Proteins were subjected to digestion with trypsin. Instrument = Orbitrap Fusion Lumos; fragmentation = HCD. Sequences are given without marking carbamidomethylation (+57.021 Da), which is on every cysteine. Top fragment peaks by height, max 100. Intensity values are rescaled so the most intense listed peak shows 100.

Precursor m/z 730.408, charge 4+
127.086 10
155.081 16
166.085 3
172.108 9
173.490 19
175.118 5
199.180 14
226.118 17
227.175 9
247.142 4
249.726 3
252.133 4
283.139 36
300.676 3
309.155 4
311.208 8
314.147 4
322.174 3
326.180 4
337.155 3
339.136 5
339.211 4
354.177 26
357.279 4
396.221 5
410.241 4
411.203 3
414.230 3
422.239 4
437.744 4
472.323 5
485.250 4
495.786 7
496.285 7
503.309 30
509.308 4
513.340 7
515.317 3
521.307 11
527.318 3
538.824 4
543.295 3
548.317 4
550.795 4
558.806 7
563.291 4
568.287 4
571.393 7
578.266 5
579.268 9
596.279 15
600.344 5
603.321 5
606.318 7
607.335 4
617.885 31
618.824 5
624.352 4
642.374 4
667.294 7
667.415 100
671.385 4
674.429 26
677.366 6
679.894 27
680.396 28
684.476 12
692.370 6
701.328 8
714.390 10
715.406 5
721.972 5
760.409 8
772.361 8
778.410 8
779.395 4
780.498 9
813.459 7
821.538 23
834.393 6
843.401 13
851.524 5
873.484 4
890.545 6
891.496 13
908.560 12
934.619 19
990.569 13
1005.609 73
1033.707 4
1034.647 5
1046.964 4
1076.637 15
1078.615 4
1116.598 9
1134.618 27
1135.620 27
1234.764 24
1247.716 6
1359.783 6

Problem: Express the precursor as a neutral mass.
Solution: A neutral mass of 2917.603 Da follows from (m/z − 1.00728) × 4.

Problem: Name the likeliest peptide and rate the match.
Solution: GPPPSGIATLVSGIAGGGAPGQAPGALPGPGLVK
Assignment confidence: confident, 99%
Could also be: nothing close

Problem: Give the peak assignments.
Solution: y7 (667.415), y11 (1005.609), int(PGQ) (283.139), y11++ (503.309), y15++ isotope (680.396), y15++ (679.894), b13 isotope (1135.620), b13 (1134.618), int(APGQ) (354.177), int(GAP) (226.118), b2 (155.081), y12 (1076.637), b10 (891.496), b11 (990.569), y10 (908.560), int(PGPGLV) (521.307), a2 (127.086), b13-H2O (1116.598), y8 (780.498), b9-H2O (760.409), b9 (778.410), y5 (513.340), b7 (606.318), b8 (677.366), b14 (1247.716), y16++ (715.406), y9 (851.524), b10-H2O (873.484), int(PGPGL) (422.239), b3 (252.133), y15-NH3++ (671.385), int(PGPG) (309.155), y12++ (538.824)
Likely co-fragmented peptide: ILGGSVLHLVLALR (2+), giving y1 (175.118), b2 (227.175), y4 (472.323), b6 (527.318), y5 (571.393), y6 (684.476), y7 (821.538), b9 (890.545), y8 (934.619), y12 (1234.764)